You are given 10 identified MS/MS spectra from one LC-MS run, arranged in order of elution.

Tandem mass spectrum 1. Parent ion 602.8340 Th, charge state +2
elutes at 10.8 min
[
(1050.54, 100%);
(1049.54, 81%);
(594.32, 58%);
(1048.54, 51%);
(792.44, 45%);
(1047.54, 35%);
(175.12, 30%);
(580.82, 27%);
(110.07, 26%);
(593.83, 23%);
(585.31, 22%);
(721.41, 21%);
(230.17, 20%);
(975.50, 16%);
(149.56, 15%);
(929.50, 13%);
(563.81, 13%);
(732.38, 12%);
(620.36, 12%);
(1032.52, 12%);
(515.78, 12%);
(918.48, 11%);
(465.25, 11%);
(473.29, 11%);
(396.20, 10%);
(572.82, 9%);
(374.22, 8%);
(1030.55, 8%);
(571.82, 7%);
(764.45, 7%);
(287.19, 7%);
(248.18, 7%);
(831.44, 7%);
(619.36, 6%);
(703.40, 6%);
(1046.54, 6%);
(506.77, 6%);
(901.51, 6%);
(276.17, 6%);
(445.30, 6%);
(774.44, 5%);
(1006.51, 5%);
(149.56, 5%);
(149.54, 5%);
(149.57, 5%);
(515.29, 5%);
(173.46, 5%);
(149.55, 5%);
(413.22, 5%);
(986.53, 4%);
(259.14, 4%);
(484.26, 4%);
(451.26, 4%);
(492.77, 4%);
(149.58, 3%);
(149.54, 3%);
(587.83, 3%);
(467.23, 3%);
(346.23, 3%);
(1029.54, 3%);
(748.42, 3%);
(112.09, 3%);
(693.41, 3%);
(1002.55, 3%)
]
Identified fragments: 175.12: y1 +R, 276.17: y2 +T, 413.22: y3 +H, 484.26: y4 +A, 585.31: y5 +T, 732.38: y6 +F, 831.44: y7 +V, 918.48: y8 +S, 287.19: b1 +(tmt)-G, 374.22: b2 +S, 473.29: b3 +V, 620.36: b4 +F, 721.41: b5 +T, 792.44: b6 +A, 929.50: b7 +H, 465.25: b7^2+, 1030.55: b8 +T, 515.78: b8^2+, 259.14: y2-NH3, 396.20: y3-NH3, 467.23: y4-NH3, 703.40: b5-H2O, 774.44: b6-H2O, 506.77: b8-H2O^2+, 346.23: a2, 445.30: a3, 693.41: a5, 764.45: a6, 901.51: a7, 593.83: precursor-H2O^2+, 594.32: precursor-NH3^2+, 110.07: imm. H, 112.09: imm. R-NH3, 230.17: whole tag
Plausible peptides:
#1 (tmt)-GSVFTAHTR (very high, 99%)
Precursor error: -2.4 ppm | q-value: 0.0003

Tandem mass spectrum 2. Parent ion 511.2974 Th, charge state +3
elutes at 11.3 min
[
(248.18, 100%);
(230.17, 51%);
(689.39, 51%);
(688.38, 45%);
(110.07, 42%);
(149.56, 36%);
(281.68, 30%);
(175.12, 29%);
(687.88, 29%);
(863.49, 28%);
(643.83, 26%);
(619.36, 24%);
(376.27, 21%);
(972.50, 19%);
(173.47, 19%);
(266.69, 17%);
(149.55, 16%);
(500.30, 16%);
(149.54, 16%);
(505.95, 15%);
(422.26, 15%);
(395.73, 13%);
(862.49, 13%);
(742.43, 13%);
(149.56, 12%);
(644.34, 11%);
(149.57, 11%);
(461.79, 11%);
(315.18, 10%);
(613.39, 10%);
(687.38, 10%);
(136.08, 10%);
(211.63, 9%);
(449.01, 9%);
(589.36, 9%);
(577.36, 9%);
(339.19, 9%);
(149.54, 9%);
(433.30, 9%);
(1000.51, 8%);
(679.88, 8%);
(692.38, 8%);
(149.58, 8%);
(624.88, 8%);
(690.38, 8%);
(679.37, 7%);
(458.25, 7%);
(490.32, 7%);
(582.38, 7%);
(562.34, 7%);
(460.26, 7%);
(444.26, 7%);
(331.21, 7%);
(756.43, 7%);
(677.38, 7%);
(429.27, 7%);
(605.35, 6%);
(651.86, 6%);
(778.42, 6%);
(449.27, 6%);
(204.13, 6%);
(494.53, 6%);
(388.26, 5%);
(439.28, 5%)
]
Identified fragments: 175.12: y1 +R, 266.69: y2^2+ +K(tmt), 331.21: y3^2+ +E, 395.73: y4^2+ +E, 460.26: y5^2+ +E, 429.27: b2 +(tmt)-AQ, 500.30: b3 +A, 613.39: b4 +I, 742.43: b5 +E, 1000.51: b7 +EE, 230.17: whole tag
Plausible peptides:
#1 (tmt)-AQAIEEEK(tmt)R (high, 90%)
Precursor error: -4.4 ppm | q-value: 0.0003

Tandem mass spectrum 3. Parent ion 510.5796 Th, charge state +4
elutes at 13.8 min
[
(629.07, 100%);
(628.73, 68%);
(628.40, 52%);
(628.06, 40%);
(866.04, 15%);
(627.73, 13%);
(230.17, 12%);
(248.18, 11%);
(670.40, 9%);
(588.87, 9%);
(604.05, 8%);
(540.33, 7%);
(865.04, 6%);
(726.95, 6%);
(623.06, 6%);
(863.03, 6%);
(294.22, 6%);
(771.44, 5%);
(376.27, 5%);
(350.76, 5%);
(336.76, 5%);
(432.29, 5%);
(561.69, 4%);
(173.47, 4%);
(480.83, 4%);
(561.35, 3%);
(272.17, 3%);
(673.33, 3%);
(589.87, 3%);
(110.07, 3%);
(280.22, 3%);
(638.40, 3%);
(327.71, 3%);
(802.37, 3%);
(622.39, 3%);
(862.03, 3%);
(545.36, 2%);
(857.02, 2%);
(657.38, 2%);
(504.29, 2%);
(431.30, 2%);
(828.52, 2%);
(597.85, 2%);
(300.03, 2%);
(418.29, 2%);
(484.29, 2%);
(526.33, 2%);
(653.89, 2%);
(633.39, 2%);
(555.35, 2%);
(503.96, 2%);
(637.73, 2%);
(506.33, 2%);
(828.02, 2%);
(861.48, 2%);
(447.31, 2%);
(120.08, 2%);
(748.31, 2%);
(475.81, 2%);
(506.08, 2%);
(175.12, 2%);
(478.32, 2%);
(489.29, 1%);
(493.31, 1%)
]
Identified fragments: 376.27: y1 +K(tmt), 431.30: y3^2+ +QK(tmt), 480.83: y4^2+ +V, 545.36: y5^2+ +E, 588.87: y6^2+ +S, 670.40: y7^2+ +Y, 726.95: y8^2+ +I, 294.22: b1^2+ +(tmt)-K(tmt), 350.76: b2^2+ +I, 432.29: b3^2+ +Y, 475.81: b4^2+ +S, 540.33: b5^2+ +E, 589.87: b6^2+ +V, 653.89: b7^2+ +Q, 555.35: b8^3+ +K(tmt), 506.08: precursor-H2O^4+, 506.33: precursor-NH3^4+, 230.17: whole tag
Plausible peptides:
#1 (tmt)-K(tmt)IYSEVQK(tmt)K(tmt) (high, 90%)
Precursor error: -3.4 ppm | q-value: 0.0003

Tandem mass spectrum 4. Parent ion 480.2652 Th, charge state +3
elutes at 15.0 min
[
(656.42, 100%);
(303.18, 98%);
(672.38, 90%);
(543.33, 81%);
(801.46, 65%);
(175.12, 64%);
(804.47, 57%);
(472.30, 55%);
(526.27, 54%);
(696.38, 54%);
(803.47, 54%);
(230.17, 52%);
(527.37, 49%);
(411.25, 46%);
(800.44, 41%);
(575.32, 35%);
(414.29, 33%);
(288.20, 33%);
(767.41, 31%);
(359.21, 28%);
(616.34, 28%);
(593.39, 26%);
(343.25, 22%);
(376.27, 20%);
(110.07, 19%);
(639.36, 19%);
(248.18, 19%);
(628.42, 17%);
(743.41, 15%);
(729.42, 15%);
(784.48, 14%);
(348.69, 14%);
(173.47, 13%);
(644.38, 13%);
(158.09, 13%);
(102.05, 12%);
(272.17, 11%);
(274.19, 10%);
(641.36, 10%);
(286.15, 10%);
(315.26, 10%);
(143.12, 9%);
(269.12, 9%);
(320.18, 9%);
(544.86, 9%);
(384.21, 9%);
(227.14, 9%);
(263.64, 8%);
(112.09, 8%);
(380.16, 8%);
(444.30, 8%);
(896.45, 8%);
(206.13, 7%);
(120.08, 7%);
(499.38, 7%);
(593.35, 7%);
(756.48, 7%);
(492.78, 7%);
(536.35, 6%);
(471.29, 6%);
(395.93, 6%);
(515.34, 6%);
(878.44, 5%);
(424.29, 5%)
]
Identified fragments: 175.12: y1 +R, 274.19: y2 +V, 411.25: y3 +H, 206.13: y3^2+, 526.27: y4 +D, 263.64: y4^2+, 639.36: y5 +L, 320.18: y5^2+, 696.38: y6 +G, 348.69: y6^2+, 767.41: y7 +A, 384.21: y7^2+, 896.45: y8 +E, 359.21: b1 +(tmt)-E, 472.30: b2 +I, 543.33: b3 +A, 672.38: b4 +E, 743.41: b5 +A, 800.44: b6 +G, 158.09: y1-NH3, 878.44: y8-H2O, 444.30: a2, 515.34: a3, 644.38: a4, 102.05: imm. E, 110.07: imm. H, 112.09: imm. R-NH3, 230.17: whole tag
Plausible peptides:
#1 (tmt)-EIAEAGLDHVR (very high, 99%)
Precursor error: -2.9 ppm | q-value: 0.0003

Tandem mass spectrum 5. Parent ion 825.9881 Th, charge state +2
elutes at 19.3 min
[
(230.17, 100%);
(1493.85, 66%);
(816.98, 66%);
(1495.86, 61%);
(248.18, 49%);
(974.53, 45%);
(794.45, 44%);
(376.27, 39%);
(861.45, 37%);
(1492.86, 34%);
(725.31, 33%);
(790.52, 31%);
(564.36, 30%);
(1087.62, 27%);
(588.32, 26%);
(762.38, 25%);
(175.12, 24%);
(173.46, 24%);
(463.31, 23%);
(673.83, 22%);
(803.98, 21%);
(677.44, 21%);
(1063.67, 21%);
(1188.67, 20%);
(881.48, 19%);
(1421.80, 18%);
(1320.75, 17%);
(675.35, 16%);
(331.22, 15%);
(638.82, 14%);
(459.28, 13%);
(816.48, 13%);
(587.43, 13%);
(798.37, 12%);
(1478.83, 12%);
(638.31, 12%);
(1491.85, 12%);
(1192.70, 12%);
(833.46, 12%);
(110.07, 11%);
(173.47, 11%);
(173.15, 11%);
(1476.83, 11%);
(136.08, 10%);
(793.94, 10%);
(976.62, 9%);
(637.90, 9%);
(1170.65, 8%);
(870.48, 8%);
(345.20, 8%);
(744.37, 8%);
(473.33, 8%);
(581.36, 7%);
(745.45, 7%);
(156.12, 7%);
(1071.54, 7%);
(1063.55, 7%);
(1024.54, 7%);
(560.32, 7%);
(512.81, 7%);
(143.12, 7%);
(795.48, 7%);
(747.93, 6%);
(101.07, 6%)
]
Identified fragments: 376.27: y1 +K(tmt), 463.31: y2 +S, 564.36: y3 +T, 677.44: y4 +L, 790.52: y5 +L, 976.62: y7 +SV, 1063.67: y8 +S, 1192.70: y9 +E, 1320.75: y10 +Q, 331.22: b1 +(tmt)-T, 459.28: b2 +Q, 588.32: b3 +E, 675.35: b4 +S, 762.38: b5 +S, 861.45: b6 +V, 974.53: b7 +L, 1087.62: b8 +L, 1188.67: b9 +T, 744.37: b5-H2O, 1170.65: b9-H2O, 560.32: a3, 833.46: a6, 816.98: precursor-H2O^2+, 101.07: imm. Q, 230.17: whole tag
Plausible peptides:
#1 (tmt)-TQESSVLLTSK(tmt) (very high, 99%)
Precursor error: +0.7 ppm | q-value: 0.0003

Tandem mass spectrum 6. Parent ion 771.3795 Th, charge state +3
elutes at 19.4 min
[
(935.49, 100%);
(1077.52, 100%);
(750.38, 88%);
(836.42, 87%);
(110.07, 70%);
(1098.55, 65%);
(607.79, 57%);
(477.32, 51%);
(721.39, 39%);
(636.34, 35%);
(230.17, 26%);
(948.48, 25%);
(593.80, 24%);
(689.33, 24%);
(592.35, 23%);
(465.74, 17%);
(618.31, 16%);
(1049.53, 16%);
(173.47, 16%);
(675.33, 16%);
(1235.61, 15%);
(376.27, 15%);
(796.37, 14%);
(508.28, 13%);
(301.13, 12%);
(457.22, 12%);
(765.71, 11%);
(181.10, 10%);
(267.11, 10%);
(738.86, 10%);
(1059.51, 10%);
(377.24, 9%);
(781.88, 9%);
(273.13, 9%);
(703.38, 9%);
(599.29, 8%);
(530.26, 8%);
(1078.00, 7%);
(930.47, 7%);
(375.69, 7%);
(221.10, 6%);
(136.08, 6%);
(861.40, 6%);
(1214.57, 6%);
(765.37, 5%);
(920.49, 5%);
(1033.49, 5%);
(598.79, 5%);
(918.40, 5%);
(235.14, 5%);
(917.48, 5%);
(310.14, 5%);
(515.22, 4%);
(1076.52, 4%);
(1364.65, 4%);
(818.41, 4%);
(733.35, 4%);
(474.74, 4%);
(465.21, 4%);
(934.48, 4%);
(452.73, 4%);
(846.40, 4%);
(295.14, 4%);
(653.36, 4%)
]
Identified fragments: 376.27: y1 +K(tmt), 477.32: y2 +T, 592.35: y3 +D, 721.39: y4 +E, 836.42: y5 +D, 935.49: y6 +V, 1098.55: y7 +Y, 1235.61: y8 +H, 618.31: y8^2+, 1364.65: y9 +E, 733.35: y10^2+ +T, 781.88: y11^2+ +P, 377.24: b1 +(tmt)-F, 508.28: b2 +M, 636.34: b3 +Q, 750.38: b4 +N, 948.48: b6 +PT, 1077.52: b7 +E, 1214.57: b8 +H, 607.79: b8^2+, 689.33: b9^2+ +Y, 738.86: b10^2+ +V, 796.37: b11^2+ +D, 918.40: b13^2+ +ED, 703.38: y4-H2O, 818.41: y5-H2O, 917.48: y6-H2O, 930.47: b6-H2O, 1059.51: b7-H2O, 598.79: b8-H2O^2+, 920.49: a6, 1049.53: a7, 765.37: precursor-H2O^3+, 765.71: precursor-NH3^3+, 267.11: int(EH), 273.13: int(HY-CO), 301.13: int(HY), 465.21: int(PTEH), 515.22: int(HYVD), 110.07: imm. H, 136.08: imm. Y, 230.17: whole tag, 599.29: b8-H2O^2+ 13C
Plausible peptides:
#1 (tmt)-FMQNPTEHYVDEDTK(tmt) (very high, 99%)
Precursor error: -1.3 ppm | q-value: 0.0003

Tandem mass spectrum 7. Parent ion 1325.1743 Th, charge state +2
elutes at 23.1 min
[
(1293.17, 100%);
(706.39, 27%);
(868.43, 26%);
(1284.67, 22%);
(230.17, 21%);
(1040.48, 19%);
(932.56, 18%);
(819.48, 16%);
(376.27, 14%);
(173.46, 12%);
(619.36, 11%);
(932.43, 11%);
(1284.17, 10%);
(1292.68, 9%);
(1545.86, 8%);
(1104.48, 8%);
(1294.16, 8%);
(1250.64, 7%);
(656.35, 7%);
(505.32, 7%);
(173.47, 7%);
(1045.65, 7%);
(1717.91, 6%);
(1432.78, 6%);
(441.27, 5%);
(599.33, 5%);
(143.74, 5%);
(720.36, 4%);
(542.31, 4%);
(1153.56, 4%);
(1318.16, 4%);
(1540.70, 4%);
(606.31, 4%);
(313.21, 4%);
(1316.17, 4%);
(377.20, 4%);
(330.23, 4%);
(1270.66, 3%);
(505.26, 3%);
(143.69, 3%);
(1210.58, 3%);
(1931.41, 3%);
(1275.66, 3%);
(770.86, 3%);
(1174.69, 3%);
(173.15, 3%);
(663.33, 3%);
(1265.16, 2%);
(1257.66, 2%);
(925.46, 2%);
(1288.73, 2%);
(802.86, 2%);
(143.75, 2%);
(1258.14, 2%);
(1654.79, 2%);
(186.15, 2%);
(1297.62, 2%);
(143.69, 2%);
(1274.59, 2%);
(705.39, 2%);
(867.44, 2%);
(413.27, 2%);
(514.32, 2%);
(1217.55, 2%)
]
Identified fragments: 376.27: y1 +K(tmt), 505.32: y2 +E, 619.36: y3 +N, 706.39: y4 +S, 819.48: y5 +L, 932.56: y6 +L, 1045.65: y7 +I, 1174.69: y8 +E, 1288.73: y9 +N, 1432.78: y11 +GS, 1545.86: y12 +L, 1717.91: y14 +GD, 377.20: b1 +(tmt)-M(ox), 505.26: b2 +Q, 606.31: b3 +T, 663.33: b4 +G, 720.36: b5 +G, 932.43: b7 +PD, 1104.48: b9 +GD, 1217.55: b10 +L, 1274.59: b11 +G, 441.27: b2-CH4SO, 542.31: b3-CH4SO, 599.33: b4-CH4SO, 656.35: b5-CH4SO, 868.43: b7-CH4SO, 925.46: b8-CH4SO, 1040.48: b9-CH4SO, 1153.56: b10-CH4SO, 1210.58: b11-CH4SO, 1297.62: b12-CH4SO, 1540.70: b14-CH4SO, 1293.17: precursor-CH4SO^2+, 1316.17: precursor-H2O^2+, 230.17: whole tag
Plausible peptides:
#1 (tmt)-M(ox)QTGGPDGDLGSNEILLSNEK(tmt) (very high, 99%)
Precursor error: -1.1 ppm | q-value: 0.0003

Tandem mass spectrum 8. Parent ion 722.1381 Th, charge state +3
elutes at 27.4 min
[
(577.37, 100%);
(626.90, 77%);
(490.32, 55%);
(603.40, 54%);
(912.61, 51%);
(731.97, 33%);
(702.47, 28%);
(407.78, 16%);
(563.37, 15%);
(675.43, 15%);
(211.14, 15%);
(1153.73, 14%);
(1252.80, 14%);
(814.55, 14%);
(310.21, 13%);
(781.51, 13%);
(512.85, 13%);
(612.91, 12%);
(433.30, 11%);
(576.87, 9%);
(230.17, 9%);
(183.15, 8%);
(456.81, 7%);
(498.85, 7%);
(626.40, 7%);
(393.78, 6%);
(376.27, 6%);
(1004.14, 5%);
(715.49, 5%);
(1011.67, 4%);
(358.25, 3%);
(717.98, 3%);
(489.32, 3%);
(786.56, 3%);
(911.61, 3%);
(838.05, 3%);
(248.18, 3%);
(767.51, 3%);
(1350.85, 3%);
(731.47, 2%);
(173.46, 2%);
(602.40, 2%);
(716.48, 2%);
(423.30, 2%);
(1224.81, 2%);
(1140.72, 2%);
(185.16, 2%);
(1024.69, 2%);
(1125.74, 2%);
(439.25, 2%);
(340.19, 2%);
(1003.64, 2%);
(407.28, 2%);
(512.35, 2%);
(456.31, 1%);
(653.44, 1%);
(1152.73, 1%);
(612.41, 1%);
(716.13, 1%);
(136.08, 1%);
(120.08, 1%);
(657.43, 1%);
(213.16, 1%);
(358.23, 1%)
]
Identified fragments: 376.27: y1 +K(tmt), 433.30: y2 +G, 490.32: y3 +G, 603.40: y4 +I, 702.47: y5 +V, 912.61: y7 +PL, 456.81: y7^2+, 1011.67: y8 +V, 1140.72: y9 +E, 1350.85: y11 +PL, 358.23: b1 +(tmt)-Q, 715.49: b2 +K(tmt), 358.25: b2^2+, 814.55: b3 +V, 407.78: b3^2+, 911.61: b4 +P, 456.31: b4^2+, 1024.69: b5 +L, 512.85: b5^2+, 1153.73: b6 +E, 577.37: b6^2+, 1252.80: b7 +V, 626.90: b7^2+, 675.43: b8^2+ +P, 731.97: b9^2+ +L, 781.51: b10^2+ +V, 838.05: b11^2+ +I, 786.56: a3, 1125.74: a6, 1224.81: a7, 716.13: precursor-H2O^3+, 183.15: int(PL-CO), 185.16: int(LV-CO), 211.14: int(PL), 213.16: int(LV), 310.21: int(VPL), 340.19: int(PLE), 423.30: int(PLVI), 439.25: int(VPLE), 230.17: whole tag
Plausible peptides:
#1 (tmt)-QK(tmt)VPLEVPLVIGGK(tmt) (very high, 99%)
Precursor error: -1.8 ppm | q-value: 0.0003

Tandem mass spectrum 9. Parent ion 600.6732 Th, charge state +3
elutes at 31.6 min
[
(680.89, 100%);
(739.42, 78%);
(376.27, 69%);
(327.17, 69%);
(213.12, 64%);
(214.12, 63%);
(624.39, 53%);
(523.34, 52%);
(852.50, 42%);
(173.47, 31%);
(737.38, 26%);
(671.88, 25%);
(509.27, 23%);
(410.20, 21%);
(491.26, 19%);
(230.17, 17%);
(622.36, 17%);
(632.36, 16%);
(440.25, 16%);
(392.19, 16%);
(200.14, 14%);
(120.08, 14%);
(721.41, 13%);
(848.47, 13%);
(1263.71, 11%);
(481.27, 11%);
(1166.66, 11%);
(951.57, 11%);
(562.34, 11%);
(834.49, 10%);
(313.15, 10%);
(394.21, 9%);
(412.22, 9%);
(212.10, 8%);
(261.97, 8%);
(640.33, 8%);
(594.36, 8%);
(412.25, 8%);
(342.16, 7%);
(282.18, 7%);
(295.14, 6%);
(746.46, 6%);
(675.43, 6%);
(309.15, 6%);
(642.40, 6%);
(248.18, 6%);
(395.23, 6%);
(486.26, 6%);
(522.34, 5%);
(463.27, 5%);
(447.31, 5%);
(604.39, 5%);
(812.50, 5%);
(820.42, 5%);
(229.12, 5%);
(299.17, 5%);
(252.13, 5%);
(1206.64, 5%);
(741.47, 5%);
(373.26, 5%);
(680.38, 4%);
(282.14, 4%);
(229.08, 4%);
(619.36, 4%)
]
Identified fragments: 376.27: y1 +K(tmt), 523.34: y2 +F, 624.39: y3 +T, 739.42: y4 +D, 852.50: y5 +I, 951.57: y6 +V, 1166.66: y9 +GGT, 1263.71: y10 +P, 632.36: y10^2+, 680.89: y11^2+ +P, 213.12: b2 +(ac)-AV, 327.17: b3 +N, 440.25: b4 +I, 721.41: y4-H2O, 834.49: y5-H2O, 671.88: y11-H2O^2+, 309.15: b3-H2O, 299.17: a3, 412.25: a4, 212.10: int(PGG), 214.12: int(VN), 229.12: int(ID), 252.13: int(PPG), 313.15: int(PGGT), 410.20: int(PPGGT), 412.22: int(PGGTV), 509.27: int(PPGGTV), 120.08: imm. F, 230.17: whole tag
Plausible peptides:
#1 (ac)-AVNIPPGGTVIDTFK(tmt) (very high, 99%)
Precursor error: -3.0 ppm | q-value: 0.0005

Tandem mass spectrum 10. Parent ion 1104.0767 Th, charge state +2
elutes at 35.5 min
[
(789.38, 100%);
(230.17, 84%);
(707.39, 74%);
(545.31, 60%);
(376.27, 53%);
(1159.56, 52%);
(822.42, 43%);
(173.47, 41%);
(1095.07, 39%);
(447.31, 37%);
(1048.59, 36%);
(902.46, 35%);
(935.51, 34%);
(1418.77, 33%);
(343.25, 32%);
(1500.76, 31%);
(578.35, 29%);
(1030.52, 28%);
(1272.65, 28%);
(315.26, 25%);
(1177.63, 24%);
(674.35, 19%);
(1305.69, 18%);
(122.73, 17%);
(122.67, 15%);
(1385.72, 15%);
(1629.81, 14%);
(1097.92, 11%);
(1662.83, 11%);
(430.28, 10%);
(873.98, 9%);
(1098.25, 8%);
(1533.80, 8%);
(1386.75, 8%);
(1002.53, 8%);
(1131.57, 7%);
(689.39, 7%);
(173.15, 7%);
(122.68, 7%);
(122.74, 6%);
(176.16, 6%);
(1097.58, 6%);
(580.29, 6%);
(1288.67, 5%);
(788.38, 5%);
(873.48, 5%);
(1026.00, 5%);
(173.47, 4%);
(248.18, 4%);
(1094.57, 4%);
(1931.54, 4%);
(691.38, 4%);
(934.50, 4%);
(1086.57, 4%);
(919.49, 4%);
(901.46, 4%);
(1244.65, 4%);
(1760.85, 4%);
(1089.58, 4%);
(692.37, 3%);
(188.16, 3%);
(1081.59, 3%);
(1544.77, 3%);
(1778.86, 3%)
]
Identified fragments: 376.27: y1 +K(tmt), 447.31: y2 +A, 578.35: y3 +M, 707.39: y4 +E, 822.42: y5 +D, 935.51: y6 +L, 1048.59: y7 +L, 1177.63: y8 +E, 1305.69: y9 +Q, 1418.77: y10 +L, 1533.80: y11 +D, 1662.83: y12 +E, 343.25: b1 +(tmt)-I, 430.28: b2 +S, 545.31: b3 +D, 674.35: b4 +E, 789.38: b5 +D, 902.46: b6 +L, 1030.52: b7 +Q, 1159.56: b8 +E, 1272.65: b9 +L, 1385.72: b10 +L, 1500.76: b11 +D, 1629.81: b12 +E, 1760.85: b13 +M, 689.39: y4-H2O, 1288.67: y9-NH3, 315.26: a1, 1002.53: a7, 1131.57: a8, 1244.65: a9, 1095.07: precursor-H2O^2+, 230.17: whole tag
Plausible peptides:
#1 (tmt)-ISDEDLQELLDEMAK(tmt) (very high, 99%)
Precursor error: -2.5 ppm | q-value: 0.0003

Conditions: Organism(s): Thermochaetoides thermophila. Experimental condition: strain: CGMCC 3.17990; material: mycelium; medium: CCM medium; time: 3 days growth; temperature: 30, 50 and 55 °C mixed in one TMT set; fraction: 6. The digest was prepared with trypsin. Instrument used: Q Exactive Plus. Fragmentation used: HCD.